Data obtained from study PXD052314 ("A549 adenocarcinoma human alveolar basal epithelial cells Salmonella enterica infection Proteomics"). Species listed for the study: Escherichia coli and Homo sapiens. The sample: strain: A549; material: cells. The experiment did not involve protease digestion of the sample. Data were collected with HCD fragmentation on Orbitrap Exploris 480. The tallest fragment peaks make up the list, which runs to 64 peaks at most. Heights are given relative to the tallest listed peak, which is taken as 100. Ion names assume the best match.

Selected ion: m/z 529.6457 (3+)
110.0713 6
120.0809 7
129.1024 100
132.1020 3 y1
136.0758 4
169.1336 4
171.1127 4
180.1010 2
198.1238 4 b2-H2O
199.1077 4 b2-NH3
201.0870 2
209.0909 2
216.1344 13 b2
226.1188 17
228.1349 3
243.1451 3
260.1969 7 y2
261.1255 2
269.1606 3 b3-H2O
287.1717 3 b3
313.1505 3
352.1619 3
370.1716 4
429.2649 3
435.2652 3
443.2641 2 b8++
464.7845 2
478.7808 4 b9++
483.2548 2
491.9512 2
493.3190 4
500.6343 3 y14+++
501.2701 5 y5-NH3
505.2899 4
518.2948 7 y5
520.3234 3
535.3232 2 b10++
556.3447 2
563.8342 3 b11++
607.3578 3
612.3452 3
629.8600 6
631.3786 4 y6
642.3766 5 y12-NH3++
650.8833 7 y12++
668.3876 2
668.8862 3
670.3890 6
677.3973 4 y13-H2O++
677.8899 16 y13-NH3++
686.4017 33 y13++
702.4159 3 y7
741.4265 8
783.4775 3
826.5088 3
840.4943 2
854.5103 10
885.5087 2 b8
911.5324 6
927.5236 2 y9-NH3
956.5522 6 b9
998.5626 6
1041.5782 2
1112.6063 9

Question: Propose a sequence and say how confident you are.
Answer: SKASLRELALGSNKL (99%)